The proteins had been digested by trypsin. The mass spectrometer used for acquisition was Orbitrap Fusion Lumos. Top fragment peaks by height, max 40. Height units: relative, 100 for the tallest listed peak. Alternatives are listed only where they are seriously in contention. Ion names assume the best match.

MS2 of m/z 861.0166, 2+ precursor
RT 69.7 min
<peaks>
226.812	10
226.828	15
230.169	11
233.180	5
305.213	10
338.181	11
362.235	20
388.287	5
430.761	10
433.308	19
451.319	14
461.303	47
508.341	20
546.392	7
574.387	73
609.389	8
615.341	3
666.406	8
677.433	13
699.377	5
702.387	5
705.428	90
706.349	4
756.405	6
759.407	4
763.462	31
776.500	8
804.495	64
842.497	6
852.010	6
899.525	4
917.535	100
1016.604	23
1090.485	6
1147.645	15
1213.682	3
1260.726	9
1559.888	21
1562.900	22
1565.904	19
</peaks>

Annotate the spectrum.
[(305.213, "intact tag"), (362.235, "b1"), (430.761, "y6^2"), (433.308, "a2"), (451.319, "y1"), (461.303, "b2"), (508.341, "y2"), (546.392, "a3"), (574.387, "b3"), (609.389, "y3"), (666.406, "y4"), (677.433, "a4"), (705.428, "b4"), (763.462, "y5"), (776.500, "a5"), (804.495, "b5"), (842.497, "y6-H2O"), (852.010, "precursor-H2O^2"), (899.525, "y7-H2O"), (917.535, "y7"), (1016.604, "y8"), (1147.645, "y9"), (1213.682, "b10"), (1260.726, "y10")]

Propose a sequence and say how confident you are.
(tmtpro)-GVLMVGPPGTGK(tmtpro)
Match probability: 99%
Other possibilities: none in contention

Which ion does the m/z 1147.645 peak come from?
m/z 1147.645 is labelled y9, which refers to the last 9 residues (MVGPPGTGK), charge 1+.

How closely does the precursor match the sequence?
The error is -0.9 ppm, given a calculated m/z of 861.0174.